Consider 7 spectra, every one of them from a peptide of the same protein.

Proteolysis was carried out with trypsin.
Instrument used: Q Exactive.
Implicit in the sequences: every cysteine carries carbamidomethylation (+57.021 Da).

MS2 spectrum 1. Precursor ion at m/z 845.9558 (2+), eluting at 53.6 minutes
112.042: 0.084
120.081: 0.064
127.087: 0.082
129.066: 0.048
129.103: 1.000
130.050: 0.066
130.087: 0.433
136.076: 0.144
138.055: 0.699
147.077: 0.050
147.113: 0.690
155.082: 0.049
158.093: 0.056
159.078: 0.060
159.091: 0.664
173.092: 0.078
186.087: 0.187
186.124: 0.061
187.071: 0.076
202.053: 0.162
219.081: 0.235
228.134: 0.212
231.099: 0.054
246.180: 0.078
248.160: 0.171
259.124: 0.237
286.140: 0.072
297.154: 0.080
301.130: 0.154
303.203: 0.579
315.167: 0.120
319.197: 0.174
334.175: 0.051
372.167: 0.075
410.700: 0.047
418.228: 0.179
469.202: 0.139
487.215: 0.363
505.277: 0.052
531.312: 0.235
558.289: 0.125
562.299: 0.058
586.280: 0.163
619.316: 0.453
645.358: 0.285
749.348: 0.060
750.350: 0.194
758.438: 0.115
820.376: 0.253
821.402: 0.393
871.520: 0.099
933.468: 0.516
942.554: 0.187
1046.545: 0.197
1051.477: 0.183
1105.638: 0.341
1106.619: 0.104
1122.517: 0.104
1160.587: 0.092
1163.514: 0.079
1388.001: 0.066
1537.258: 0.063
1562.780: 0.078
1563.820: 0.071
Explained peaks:
y1+ +K: 147.11
y2+ +V: 246.18
y3+ +G: 303.20
y4+ +D: 418.23
y5+ +L: 531.31
y6+ +N: 645.36
y7+ +I: 758.44
y8+ +L: 871.52
y9+ +A: 942.55
y10+ +Y: 1105.64
y15+: 1562.78
b2+ +KG: 186.12
b3+ +E: 315.17
b5+ +GD: 487.22
b6+ +V: 586.28
b7+ +Y: 749.35
b8+ +A: 820.38
b8++: 410.70
b9+ +L: 933.47
b10+ +I: 1046.55
b11+ +N: 1160.59
y1-H2O+: 129.10
y1-NH3+: 130.09
b3-H2O+: 297.15
b5-H2O+: 469.20
a6+: 558.29
int. GE: 187.07
int. IN: 228.13
int. LDG: 286.14
int. VYA: 334.18
immonium Y: 136.08
ID: KGEGDVYALINLDGVK
Confidence: 99%

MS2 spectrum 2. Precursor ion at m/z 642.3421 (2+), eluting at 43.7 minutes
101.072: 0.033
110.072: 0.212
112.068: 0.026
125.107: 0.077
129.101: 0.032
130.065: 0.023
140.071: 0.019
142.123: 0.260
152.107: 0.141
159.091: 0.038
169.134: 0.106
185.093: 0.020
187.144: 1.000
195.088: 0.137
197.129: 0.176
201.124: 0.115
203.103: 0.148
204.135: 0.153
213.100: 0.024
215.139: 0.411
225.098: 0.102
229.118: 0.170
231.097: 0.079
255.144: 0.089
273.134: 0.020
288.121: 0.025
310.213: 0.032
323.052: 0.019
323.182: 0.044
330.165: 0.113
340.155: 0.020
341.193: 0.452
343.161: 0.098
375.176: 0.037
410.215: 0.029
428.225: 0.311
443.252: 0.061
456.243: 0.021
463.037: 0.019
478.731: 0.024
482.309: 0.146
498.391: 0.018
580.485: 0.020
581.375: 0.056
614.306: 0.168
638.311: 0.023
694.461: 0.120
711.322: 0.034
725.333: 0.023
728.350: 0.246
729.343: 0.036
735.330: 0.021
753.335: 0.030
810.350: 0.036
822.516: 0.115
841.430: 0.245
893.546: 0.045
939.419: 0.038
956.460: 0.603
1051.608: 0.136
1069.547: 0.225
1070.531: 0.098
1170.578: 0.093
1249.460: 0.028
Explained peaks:
y2+ +GK: 204.14
y3+ +H: 341.19
y4+ +S: 428.23
y5+ +W: 614.31
y6+ +N: 728.35
y7+ +L: 841.43
y8+ +D: 956.46
y8++: 478.73
y9+ +I: 1069.55
y10+ +T: 1170.58
b2+ +LT: 215.14
b4+ +ID: 443.25
y1-H2O+: 129.10
y3-H2O+: 323.18
y4-H2O+: 410.22
y6-NH3+: 711.32
b2-H2O+: 197.13
b3-H2O+: 310.21
a2+: 187.14
int. HG: 195.09
int. ID-CO: 201.12
int. SH: 225.10
int. ID: 229.12
int. TID: 330.17
int. DLN: 343.16
int. IDLN: 456.24
immonium H: 110.07
immonium W: 159.09
ID: LTIDLNWSHGK
Confidence: 99%
Probable second peptide in the scan: TEGTAGALVPLPR [z=2] - b2+ 231.10, b3+ 288.12, y4+ 482.31, y5+ 581.38, y6+ 694.46, y8+ 822.52

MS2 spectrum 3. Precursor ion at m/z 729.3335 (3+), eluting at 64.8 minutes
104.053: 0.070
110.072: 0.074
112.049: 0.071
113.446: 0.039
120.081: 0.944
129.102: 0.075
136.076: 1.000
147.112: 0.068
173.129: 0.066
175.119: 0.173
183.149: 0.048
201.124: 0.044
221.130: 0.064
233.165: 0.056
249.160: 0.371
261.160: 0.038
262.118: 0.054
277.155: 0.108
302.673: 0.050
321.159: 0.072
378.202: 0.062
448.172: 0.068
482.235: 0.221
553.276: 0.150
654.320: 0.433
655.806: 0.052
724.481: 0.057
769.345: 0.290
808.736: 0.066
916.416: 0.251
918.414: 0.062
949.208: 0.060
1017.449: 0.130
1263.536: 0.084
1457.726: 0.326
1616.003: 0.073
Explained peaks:
y1+ +R: 175.12
y4+ +GSY: 482.24
y5+ +A: 553.28
y6+ +T: 654.32
y7+ +D: 769.35
y8+ +F: 916.42
b2+ +YL: 277.16
b3+ +T: 378.20
y2-NH3+: 321.16
a2+: 249.16
int. TV-CO: 173.13
int. TV: 201.12
int. NF: 262.12
immonium M: 104.05
immonium F: 120.08
immonium Y: 136.08
ID: YLTVDANFNMTFDTAGSYR
Confidence: 99%

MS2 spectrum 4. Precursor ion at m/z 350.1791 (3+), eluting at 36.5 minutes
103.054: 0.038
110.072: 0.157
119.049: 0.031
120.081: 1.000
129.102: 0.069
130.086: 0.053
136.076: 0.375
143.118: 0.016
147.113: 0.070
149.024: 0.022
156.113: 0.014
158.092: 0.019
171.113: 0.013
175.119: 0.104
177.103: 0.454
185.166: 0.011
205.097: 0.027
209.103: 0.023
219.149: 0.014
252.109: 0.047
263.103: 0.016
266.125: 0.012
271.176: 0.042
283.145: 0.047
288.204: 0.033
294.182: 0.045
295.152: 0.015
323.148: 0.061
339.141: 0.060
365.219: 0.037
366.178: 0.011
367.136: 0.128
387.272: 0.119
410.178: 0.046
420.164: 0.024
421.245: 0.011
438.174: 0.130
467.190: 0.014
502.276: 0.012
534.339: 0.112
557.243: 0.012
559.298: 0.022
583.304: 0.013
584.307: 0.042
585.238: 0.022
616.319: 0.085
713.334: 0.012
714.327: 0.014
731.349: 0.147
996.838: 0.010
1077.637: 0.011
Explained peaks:
y1+ +K: 147.11
y2+ +F: 294.18
y3+ +A: 365.22
y4+ +H: 502.28
y5+ +G: 559.30
y6+ +G: 616.32
y7+ +D: 731.35
y7++: 366.18
b2+ +LG: 171.11
y1-H2O+: 129.10
y1-NH3+: 130.09
y7-H2O+: 713.33
y7-NH3+: 714.33
a2+: 143.12
int. GF-CO: 177.10
int. GF: 205.10
int. HA: 209.10
int. GGH: 252.11
int. FD: 263.10
int. GHA: 266.13
int. GGHA: 323.15
int. DGGH: 367.14
immonium H: 110.07
immonium F: 120.08
ID: LGFDGGHAFK
Confidence: 99%

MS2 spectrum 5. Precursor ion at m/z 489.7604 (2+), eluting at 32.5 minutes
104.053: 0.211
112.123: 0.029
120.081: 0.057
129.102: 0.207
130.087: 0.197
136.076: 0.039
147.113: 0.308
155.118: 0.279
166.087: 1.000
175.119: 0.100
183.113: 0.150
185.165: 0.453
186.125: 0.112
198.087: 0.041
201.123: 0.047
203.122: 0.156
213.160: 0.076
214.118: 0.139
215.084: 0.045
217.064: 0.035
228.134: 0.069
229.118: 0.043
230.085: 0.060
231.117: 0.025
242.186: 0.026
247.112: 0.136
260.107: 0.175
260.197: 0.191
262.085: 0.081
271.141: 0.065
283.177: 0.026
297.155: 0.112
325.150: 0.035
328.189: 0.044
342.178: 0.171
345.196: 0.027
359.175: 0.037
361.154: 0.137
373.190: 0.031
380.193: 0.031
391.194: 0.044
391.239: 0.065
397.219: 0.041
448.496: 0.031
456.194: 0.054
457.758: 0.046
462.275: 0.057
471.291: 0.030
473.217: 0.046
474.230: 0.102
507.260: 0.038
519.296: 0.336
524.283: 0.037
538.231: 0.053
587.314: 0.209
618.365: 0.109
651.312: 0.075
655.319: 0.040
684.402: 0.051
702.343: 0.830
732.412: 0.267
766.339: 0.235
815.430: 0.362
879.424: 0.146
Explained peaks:
y1+ +K: 147.11
y2+ +I: 260.20
y3+ +M: 391.24
y4+ +A: 462.28
y5+ +G: 519.30
y6+ +V: 618.37
y7+ +N: 732.41
b2+ +VM[Oxidation]: 247.11
b3+ +N: 361.15
y1-H2O+: 129.10
y1-NH3+: 130.09
y2-H2O+: 242.19
b2-CH4SO+: 183.11
b3-CH4SO+: 297.16
b6-CH4SO+: 524.28
prec-CH4SO++: 457.76
int. VGA: 228.13
int. GAM: 260.11
int. NVG: 271.14
int. NVGA: 342.18
int. VGAM: 359.18
int. GAMI: 373.19
immonium M: 104.05
ID: VM[Oxidation]NVGAMIK
Confidence: 99%

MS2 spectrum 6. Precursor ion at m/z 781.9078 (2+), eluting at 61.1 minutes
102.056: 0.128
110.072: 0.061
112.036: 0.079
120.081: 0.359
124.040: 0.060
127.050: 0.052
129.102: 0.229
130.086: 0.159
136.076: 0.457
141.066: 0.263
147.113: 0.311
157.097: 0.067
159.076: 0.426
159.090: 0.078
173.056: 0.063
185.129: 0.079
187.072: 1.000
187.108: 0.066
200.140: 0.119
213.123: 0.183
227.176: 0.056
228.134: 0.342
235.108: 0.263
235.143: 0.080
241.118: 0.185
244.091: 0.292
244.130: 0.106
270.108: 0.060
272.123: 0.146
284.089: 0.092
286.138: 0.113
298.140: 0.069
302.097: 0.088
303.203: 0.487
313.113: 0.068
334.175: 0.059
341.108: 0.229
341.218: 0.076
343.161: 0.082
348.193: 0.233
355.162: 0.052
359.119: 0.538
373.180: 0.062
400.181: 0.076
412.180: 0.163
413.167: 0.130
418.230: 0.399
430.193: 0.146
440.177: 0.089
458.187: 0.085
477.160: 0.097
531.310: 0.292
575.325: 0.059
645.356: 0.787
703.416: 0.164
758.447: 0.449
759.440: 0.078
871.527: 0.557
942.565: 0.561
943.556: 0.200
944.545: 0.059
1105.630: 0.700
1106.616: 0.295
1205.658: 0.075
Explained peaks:
y1+ +K: 147.11
y3+ +GV: 303.20
y4+ +D: 418.23
y5+ +L: 531.31
y6+ +N: 645.36
y7+ +I: 758.45
y8+ +L: 871.53
y9+ +A: 942.57
y10+ +Y: 1105.63
b2+ +GE: 187.07
b3+ +G: 244.09
b4+ +D: 359.12
b5+ +V: 458.19
y1-H2O+: 129.10
y1-NH3+: 130.09
b4-H2O+: 341.11
b5-H2O+: 440.18
a2+: 159.08
a5+: 430.19
int. GV: 157.10
int. GD: 173.06
int. AL: 185.13
int. IN-CO: 200.14
int. LI: 227.18
int. IN: 228.13
int. YA: 235.11
int. GDV: 272.12
int. EGD-H2O: 284.09
int. LDG: 286.14
int. EGD: 302.10
int. VYA: 334.18
int. LIN: 341.22
int. NLD: 343.16
int. YAL: 348.19
int. NLDG: 400.18
immonium E: 102.06
immonium Y: 136.08
ID: GEGDVYALINLDGVK
Confidence: 99%

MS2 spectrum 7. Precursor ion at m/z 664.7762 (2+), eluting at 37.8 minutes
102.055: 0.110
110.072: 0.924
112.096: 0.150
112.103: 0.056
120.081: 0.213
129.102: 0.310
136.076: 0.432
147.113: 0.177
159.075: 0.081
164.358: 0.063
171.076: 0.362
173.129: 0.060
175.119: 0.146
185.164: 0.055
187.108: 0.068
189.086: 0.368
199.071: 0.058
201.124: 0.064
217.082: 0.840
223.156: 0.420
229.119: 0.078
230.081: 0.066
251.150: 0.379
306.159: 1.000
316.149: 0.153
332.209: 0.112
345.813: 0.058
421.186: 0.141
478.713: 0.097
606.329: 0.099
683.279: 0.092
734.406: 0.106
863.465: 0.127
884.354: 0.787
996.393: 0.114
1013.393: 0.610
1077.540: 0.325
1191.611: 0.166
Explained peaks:
y1+ +R: 175.12
y2+ +M: 306.16
y3+ +D: 421.19
y5+ +FD: 683.28
y7+ +SN: 884.35
y8+ +E: 1013.39
b2+ +TD: 217.08
b3+ +V: 316.15
b2-H2O+: 199.07
a2+: 189.09
int. VE-CO: 201.12
int. VE: 229.12
immonium E: 102.06
immonium F: 120.08
ID: TDVESNFDDMR
Confidence: 99%

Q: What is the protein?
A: Major outer sheath protein (TPE_2758, S5ZXI9, Treponema pedis).

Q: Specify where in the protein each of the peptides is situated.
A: KGEGDVYALINLDGVK (65-80), GEGDVYALINLDGVK (66-80), YLTVDANFNMTFDTAGSYR (259-277), TDVESNFDDMR (278-288), VMNVGAMIK (289-297), LGFDGGHAFK (308-317), LTIDLNWSHGK (502-512).

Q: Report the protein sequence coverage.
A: 76 of 553 residues; coverage 14%.